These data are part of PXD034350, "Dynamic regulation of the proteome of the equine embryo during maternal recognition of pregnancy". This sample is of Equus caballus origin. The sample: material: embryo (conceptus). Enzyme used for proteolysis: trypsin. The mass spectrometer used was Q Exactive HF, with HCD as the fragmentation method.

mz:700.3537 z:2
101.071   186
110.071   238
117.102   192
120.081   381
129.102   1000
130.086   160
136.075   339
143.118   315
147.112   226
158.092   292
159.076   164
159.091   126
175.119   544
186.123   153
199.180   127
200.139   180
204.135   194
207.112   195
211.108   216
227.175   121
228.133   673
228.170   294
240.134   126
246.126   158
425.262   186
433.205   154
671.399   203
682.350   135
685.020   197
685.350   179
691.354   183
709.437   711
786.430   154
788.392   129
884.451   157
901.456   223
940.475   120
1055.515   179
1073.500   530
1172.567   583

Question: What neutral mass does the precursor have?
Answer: Take the m/z, subtract 1.00728, multiply what remains by 2, and you get 1398.693 Da.

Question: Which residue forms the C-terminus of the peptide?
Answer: Arginine (R)

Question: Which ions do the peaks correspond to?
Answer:
175.119: y1 +R
425.262: y3 +HI
671.399: y5 +FV
786.430: y6 +D
901.456: y7 +D
1073.500: y9 +GD
1172.567: y10 +V
228.133: b2 +VQ
158.092: y1-17
211.108: b2-17
200.139: a2
691.354: p-18^2
101.071: immonium Q
110.071: immonium H
120.081: immonium F

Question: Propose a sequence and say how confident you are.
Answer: VQVGDDDFVHIR
Confidence: near certain